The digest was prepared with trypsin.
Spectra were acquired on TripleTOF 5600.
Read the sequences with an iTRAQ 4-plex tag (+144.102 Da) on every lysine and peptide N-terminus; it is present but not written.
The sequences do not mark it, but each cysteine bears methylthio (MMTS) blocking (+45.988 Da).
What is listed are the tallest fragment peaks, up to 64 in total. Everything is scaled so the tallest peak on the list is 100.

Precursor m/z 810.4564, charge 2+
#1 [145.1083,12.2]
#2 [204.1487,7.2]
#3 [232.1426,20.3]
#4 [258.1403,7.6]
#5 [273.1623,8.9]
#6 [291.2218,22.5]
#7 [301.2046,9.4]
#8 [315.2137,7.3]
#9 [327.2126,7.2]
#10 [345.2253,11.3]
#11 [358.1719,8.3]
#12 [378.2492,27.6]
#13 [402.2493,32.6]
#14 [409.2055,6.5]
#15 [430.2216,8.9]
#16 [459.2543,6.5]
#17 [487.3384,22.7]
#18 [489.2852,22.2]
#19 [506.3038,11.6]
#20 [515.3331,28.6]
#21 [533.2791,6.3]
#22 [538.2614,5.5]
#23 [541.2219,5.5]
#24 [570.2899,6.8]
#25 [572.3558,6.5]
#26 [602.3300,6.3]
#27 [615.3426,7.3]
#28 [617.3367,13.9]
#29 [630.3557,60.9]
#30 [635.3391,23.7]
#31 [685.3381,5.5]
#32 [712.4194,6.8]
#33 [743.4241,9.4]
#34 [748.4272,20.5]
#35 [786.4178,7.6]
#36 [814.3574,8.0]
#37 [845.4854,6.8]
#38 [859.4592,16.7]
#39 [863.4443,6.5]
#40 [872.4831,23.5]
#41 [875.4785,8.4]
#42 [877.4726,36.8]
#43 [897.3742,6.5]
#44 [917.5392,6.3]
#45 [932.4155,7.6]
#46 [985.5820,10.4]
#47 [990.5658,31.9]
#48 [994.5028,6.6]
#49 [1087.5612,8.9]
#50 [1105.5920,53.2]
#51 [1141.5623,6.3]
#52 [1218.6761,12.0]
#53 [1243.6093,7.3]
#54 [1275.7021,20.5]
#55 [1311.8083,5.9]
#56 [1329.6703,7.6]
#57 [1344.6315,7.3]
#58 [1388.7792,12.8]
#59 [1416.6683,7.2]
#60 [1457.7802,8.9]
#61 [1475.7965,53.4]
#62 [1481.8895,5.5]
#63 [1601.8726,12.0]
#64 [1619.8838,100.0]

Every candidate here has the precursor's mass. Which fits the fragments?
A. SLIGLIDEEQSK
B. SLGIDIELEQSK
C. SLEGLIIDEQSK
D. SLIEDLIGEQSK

Option B: SLGIDIELEQSK.

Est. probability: 99%
Annotation:
- y2, 378.2492
- y3, 506.3038
- y4, 635.3391
- y5, 748.4272
- y6, 877.4726
- y7, 990.5658
- y8, 1105.5920
- y9, 1218.6761
- y10, 1275.7021
- y11, 1388.7792
- b1, 232.1426
- b2, 345.2253
- b3, 402.2493
- b4, 515.3331
- b5, 630.3557
- b7, 872.4831
- b8, 985.5820
- y3-17, 489.2852
- y4-18, 617.3367
- y6-18, 859.4592
- y8-18, 1087.5612
- b2-18, 327.2126
- a1, 204.1487
- a4, 487.3384
- whole tag, 145.1083